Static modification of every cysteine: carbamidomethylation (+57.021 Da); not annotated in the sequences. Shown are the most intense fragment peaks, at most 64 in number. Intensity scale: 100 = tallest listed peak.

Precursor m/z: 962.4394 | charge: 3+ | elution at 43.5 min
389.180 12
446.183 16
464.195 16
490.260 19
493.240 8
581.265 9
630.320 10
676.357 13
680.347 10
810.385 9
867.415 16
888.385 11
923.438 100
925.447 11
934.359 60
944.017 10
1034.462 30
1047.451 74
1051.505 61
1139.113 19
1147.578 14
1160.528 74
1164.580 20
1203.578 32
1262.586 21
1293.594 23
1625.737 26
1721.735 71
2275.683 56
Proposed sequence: HYYPDEELITSDEELQGWW[Trp->Kynurenin]SEVR
Confidence in the match: 35%
Also possible: HYYPDEELITSDEELQGW[Trp->Kynurenin]WSEVR (5%)
Interpreted peaks for the first candidate:
y(4)	490.260
y(5)	680.347
y(7)	923.438
y(8)	1051.505
y(9)	1164.580
b(3)	464.195
b(7)	934.359
b(8)	1047.451
b(9)	1160.528
b(14)	1721.735
y(8)-NH3	1034.462
b(3)-H2O	446.183

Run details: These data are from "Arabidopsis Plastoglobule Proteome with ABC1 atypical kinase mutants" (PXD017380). The sample originates from Arabidopsis thaliana. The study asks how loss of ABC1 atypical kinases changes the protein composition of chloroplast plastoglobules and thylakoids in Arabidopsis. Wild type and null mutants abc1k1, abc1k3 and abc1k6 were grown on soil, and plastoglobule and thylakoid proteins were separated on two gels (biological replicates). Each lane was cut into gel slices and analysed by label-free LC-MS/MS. The sample: strain: Col-0; time: 2.5 weeks growth; medium: soil, 16 hour photoperiod. Proteolytic enzyme: trypsin. Spectra from Q Exactive.